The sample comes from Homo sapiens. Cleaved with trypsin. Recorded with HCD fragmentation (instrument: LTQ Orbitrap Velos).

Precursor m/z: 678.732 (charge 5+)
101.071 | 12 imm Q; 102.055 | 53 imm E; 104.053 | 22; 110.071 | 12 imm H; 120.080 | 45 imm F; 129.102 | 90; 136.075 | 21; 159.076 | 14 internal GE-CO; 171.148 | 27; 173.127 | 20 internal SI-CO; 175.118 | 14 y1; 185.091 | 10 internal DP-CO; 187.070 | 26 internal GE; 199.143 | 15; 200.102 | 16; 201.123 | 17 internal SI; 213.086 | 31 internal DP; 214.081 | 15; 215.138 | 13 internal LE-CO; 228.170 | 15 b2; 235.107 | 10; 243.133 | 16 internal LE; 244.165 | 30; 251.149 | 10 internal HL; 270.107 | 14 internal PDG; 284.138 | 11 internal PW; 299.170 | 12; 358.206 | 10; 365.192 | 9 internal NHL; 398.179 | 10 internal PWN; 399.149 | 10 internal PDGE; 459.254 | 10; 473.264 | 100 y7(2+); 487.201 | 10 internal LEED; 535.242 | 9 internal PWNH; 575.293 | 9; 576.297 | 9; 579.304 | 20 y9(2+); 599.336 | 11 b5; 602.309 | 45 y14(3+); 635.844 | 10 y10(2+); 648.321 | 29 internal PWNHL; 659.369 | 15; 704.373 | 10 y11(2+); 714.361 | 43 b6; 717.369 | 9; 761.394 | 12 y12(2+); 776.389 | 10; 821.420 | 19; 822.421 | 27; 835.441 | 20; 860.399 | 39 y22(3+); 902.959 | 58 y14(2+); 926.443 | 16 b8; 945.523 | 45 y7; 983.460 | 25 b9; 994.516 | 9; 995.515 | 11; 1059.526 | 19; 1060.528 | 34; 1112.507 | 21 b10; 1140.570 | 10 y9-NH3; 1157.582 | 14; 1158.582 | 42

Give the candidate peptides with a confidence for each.
VKLEEDPDGEEGSSIPWNHLPDPEIFRQR [99%]